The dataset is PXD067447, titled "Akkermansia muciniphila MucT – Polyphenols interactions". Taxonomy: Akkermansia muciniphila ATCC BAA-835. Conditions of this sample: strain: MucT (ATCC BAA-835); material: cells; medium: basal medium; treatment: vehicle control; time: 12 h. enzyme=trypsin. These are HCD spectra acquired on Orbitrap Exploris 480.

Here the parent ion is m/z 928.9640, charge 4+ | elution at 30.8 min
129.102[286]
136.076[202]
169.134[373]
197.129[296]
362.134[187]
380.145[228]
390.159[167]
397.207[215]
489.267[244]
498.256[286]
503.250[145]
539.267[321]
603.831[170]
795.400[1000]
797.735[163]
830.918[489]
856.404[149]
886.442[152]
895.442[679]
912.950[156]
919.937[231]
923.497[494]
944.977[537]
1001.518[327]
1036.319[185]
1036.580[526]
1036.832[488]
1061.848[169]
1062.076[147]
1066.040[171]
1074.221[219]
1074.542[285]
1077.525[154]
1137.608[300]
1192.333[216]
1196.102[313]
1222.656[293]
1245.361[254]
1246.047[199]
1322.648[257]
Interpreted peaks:
489.267,y5+
603.831,y11++
498.256,y14+++
795.400,y15++
830.918,y16++
895.442,y17++
944.977,y18++
1001.518,y19++
1066.040,y20++
1196.102,y22++
797.735,y22+++
380.145,b3+
1322.648,b11+
856.404,b14++
912.950,b15++
129.102,y1-H2O+
886.442,y17-H2O++
362.134,b3-H2O+
169.134,int VP-CO
197.129,int VP
397.207,int VEAP
503.250,int PYEI
136.076,imm. Y
Ranked matches:
- YSELTEEDKKVPYEIVEAPNGDAYIRVDVGGEK (high, 90%)
PTMs: none; Monoisotopic mass: 3711.8156 Da; Backbone bonds with an ion: 11 of 32; Neutral mass: 3711.827 Da; Order taken from the database: Y1-E3, L4-V11, P12-Y13, N20-D22, A23-D28, V29-K33